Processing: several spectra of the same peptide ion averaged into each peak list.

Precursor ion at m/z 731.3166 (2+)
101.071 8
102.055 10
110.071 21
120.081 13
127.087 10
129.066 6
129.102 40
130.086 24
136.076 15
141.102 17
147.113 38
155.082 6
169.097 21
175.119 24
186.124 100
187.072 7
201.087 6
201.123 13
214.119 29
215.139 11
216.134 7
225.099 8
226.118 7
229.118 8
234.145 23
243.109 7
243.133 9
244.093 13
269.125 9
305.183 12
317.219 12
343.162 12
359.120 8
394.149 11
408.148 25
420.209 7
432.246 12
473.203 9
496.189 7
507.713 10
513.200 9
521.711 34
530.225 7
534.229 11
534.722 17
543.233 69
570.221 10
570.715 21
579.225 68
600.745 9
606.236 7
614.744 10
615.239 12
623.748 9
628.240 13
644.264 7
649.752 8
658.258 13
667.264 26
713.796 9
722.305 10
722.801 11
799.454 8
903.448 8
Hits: {"NVEASFELNDASK with a potassium ion in place of a proton (+37.956 Da) (unlocalised)": "high, 99%"}
From protein: Nucleotide-binding protein YajQ (yajQ, P0A8E7)
Identified fragments:
147.11,y(1)+
234.15,y(2)+
305.18,y(3)+
420.21,y(4)+
214.12,b(2)+
343.16,b(3)+
129.10,y(1)-H2O+
130.09,y(1)-NH3+
216.13,y(2)-H2O+
186.12,a(2)+
722.31,prec-H2O++
722.80,prec-NH3++
102.06,imm E
120.08,imm F

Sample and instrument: This one is from Escherichia coli. Acquired with HCD fragmentation.